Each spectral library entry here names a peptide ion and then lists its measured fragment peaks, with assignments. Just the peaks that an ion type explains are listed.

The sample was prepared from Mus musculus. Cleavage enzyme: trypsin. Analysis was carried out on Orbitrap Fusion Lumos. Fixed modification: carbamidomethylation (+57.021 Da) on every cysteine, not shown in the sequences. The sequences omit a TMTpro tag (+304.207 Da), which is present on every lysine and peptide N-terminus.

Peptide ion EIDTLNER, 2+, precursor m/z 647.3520
158.092 11 y_1-NH3
175.118 50 y_1
305.214 41 whole tag
401.177 15 y_3-NH3
434.256 20 b_1
632.335 100 y_5
662.367 32 b_3
763.413 17 b_4
860.444 17 y_7
Conf.: 99%

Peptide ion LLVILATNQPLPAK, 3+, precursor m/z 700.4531
169.097 3 internal PA
183.149 13 internal PL-CO
211.144 5 internal PL
216.097 5 internal TN
243.108 5 internal NQ
305.214 13 whole tag
390.303 5 a_1
418.298 24 b_1
451.319 47 y_1
522.356 18 y_2
531.381 39 b_2
602.455 6 a_3
619.409 93 y_3
630.450 91 b_3
715.538 4 a_4
732.492 6 y_4
743.533 100 b_4
829.544 16 y_5
856.617 29 b_5
927.653 12 b_6
1270.804 4 b_9
Conf.: 99%

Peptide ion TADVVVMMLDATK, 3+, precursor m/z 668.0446
201.123 23 internal LD-CO
229.118 8 internal LD
235.093 3 internal MM-CO
263.088 2 internal MM
305.214 6 whole tag
360.157 4 internal MLD
451.319 34 y_1
552.366 22 y_2
592.325 23 b_3
623.404 14 y_3
691.393 64 b_4
720.419 3 y_4-H2O
738.430 19 y_4
762.467 3 a_5
790.461 100 b_5
851.513 7 y_5
889.529 53 b_6
982.554 3 y_6
1020.568 13 b_7
Conf.: 99%

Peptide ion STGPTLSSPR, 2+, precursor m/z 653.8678
175.118 53 y_1
255.144 100 y_2-NH3
256.128 19 internal TGP
272.171 59 y_2
305.214 57 whole tag
359.202 18 y_3
392.245 37 b_1
493.293 20 b_2
550.314 45 b_3
559.320 18 y_5
730.404 24 b_5-H2O
748.414 59 b_5
757.419 19 y_7
797.414 17 y_8-NH3
814.439 48 y_8
915.488 28 y_9
Conf.: 99%